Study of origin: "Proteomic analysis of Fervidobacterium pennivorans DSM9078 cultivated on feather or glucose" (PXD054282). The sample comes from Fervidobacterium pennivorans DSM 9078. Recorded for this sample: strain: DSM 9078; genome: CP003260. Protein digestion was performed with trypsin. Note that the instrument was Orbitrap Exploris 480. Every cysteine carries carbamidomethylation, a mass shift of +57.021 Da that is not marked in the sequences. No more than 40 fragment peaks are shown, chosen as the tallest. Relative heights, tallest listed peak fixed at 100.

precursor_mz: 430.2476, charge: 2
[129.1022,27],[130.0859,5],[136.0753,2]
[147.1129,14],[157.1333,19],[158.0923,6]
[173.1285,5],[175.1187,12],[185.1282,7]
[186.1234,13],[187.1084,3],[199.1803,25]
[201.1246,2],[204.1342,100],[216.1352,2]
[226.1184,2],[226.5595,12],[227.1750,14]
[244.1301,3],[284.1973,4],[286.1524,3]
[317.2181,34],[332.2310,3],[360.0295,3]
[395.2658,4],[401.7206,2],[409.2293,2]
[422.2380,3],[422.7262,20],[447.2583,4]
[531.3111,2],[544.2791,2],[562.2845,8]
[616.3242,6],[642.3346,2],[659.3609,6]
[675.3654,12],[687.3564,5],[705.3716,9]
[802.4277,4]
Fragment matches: [(147.11, "y1 +K"), (204.13, "y2 +G"), (332.23, "y3 +K"), (447.26, "y4 +D"), (562.28, "y5 +D"), (675.37, "y6 +I"), (185.13, "b2 +AL"), (129.10, "y1-18"), (130.09, "y1-17"), (186.12, "y2-18"), (187.11, "y2-17"), (544.28, "y5-18"), (157.13, "a2"), (199.18, "int. LI-28"), (216.14, "int. DK-28"), (227.18, "int. LI"), (244.13, "int. DK")]
Proposed peptide: ALIDDKGK (confidence 99%)
Chemical formula: C37H66N10O13
Theoretical neutral mass: 858.4811 Da
Mass error: -0.5 ppm
Backbone bonds with an ion: 6 of 7
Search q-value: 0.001